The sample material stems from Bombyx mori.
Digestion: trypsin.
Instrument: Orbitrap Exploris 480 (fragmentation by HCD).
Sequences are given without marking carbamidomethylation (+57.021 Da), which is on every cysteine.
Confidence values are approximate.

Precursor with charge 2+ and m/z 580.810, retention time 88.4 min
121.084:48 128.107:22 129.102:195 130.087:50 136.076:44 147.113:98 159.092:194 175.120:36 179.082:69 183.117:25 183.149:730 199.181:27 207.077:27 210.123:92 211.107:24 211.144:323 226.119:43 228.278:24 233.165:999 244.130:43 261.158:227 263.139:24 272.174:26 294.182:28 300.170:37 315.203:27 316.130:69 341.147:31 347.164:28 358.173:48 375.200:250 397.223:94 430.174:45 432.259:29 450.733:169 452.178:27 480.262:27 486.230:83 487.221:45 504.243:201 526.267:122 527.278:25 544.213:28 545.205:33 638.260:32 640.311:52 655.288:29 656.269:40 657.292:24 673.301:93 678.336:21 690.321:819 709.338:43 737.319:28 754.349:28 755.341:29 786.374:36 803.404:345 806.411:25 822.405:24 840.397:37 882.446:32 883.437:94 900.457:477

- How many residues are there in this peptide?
  Number of residues: 9.

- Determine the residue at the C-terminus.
  That is lysine (K).

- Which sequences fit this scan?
  FIPLWENNK
Match probability: 99%
Competing matches: none found

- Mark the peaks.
  y1 (147.113), y3 (375.200), y4 (504.243), y5 (690.321), y6 (803.404), y7 2+ (450.733), b2 (261.158), b7 (900.457), y1-H2O (129.102), y1-NH3 (130.087), y2-NH3 (244.130), y3-NH3 (358.173), y4-H2O (486.230), y4-NH3 (487.221), y5-NH3 (673.301), y6-NH3 (786.374), b7-H2O (882.446), b7-NH3 (883.437), a2 (233.165), IP-CO internal (183.149), IP internal (211.144), LW-CO internal (272.174), LW internal (300.170), WE internal (316.130), PLW internal (397.223), WEN internal (430.174), PLWE internal (526.267), WENN internal (544.213), PLWEN internal (640.311), PLWENN internal (754.349), imm. W (159.092)

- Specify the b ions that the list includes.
  b2 and b7.

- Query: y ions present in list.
  y1, y3, y4, y5, y6 and y7.

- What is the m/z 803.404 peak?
  Peak m/z 803.404 -> y6: the last 6 residues (LWENNK), charge 1+.

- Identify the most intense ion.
  mz=233.165; ion=a2; description=the first 2 residues (FI), charge 1+, minus CO